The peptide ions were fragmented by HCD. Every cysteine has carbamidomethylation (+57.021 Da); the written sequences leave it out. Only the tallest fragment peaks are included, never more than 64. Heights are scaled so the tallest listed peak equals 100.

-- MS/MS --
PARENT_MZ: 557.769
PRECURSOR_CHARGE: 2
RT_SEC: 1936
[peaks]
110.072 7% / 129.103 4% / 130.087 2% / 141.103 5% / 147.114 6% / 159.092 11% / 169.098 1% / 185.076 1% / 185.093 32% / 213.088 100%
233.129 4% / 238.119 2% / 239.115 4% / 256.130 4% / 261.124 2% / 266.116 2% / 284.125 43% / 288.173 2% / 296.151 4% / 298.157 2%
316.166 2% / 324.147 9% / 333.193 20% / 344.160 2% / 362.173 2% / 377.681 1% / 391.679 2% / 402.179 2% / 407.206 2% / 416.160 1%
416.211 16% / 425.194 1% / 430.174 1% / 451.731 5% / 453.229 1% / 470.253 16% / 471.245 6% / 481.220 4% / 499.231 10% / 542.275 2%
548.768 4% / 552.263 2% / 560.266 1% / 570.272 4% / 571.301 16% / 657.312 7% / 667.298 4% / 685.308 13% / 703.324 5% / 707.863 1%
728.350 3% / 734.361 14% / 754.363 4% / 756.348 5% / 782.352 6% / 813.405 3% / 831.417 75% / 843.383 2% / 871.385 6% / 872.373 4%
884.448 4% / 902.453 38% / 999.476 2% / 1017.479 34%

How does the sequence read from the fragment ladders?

The precursor ion (m/z 557.769, charge 2+) has a neutral mass of 1113.523 Da.

Starting from water plus a proton (19.018), the y series reads from the C-terminus:
y1 147.114: +128.096 = K
y2 333.193: +186.079 = W
y3 470.253: +137.060 = H
y4 571.301: +101.048 = T
y5 734.361: +163.060 = Y
y6 831.417: +97.056 = P
y7 902.453: +71.036 = A
y8 1017.479: +115.026 = D
Interval from the last y ion to the full peptide (MH+): 97.05 = P

b ladder from the N-terminus, baseline proton = 1.007:
b2 213.088: +212.081 = a gap that fits D + P (order open)
b3 284.125: +71.037 = A
b ion 782.352: +498.227 = a gap, left open
Difference between MH+ less water and the last b ion: 314.17 = a gap that fits K + W (order open)

This spectrum was matched to PDAPYTHWK, which has a computed mass of 1113.524 Da.

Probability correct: 99%
Explained peaks: 147.114 [y1], 333.193 [y2], 470.253 [y3], 571.301 [y4], 734.361 [y5], 831.417 [y6], 416.211 [y6²⁺], 902.453 [y7], 451.731 [y7²⁺], 1017.479 [y8], 213.088 [b2], 284.125 [b3], 782.352 [b7], 391.679 [b7²⁺], 129.103 [y1-H2O], 130.087 [y1-NH3], 316.166 [y2-NH3], 453.229 [y3-NH3], 813.405 [y6-H2O], 407.206 [y6-H2O²⁺], 884.448 [y7-H2O], 999.476 [y8-H2O], 266.116 [b3-H2O], 185.093 [a2], 256.130 [a3], 548.768 [p-H2O²⁺], 141.103 [internal AP-CO], 169.098 [internal AP], 233.129 [internal PY-CO], 239.115 [internal TH], 261.124 [internal PY], 296.151 [internal HW-CO], 324.147 [internal HW], 344.160 [internal PYT-H2O], 362.173 [internal PYT], 402.179 [internal YTH], 425.194 [internal THW], 499.231 [internal PYTH], 685.308 [internal PYTHW], 110.072 [imm. H], 159.092 [imm. W]